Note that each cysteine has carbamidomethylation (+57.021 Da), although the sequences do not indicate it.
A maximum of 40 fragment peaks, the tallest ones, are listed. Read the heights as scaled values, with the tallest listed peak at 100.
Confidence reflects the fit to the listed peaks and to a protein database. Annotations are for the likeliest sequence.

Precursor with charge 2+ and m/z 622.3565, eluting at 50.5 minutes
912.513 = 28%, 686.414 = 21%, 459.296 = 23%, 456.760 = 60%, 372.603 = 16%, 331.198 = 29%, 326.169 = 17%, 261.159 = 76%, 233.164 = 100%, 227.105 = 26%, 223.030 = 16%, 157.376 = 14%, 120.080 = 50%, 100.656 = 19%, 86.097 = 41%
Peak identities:
y3 331.198
y4 459.296
y6 686.414
y8 912.513
y8(2+) 456.760
b2 261.159
a2 233.164
internal PEV 326.169
imm. L/I 86.097
imm. F 120.080
What it could be:
  LFAPEVQKPSK, probability 99%
Modified residues: none | Theoretical neutral mass: 1242.6972 Da | Explained intensity: 83% | Cleavages seen: 5 of 10 | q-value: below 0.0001 | Organism: Streptococcus pneumoniae | Residues whose order the peaks leave open: L1-F2, P4-E5, V6-Q7, P9-K11

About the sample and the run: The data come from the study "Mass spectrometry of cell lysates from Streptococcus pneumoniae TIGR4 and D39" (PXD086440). The study covers Streptococcus pneumoniae TIGR4 and Streptococcus pneumoniae D39. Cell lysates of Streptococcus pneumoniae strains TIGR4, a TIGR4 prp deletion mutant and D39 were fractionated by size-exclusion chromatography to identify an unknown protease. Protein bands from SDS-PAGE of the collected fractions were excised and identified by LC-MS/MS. The digestion used trypsin. The peptides were measured on Q Exactive HF.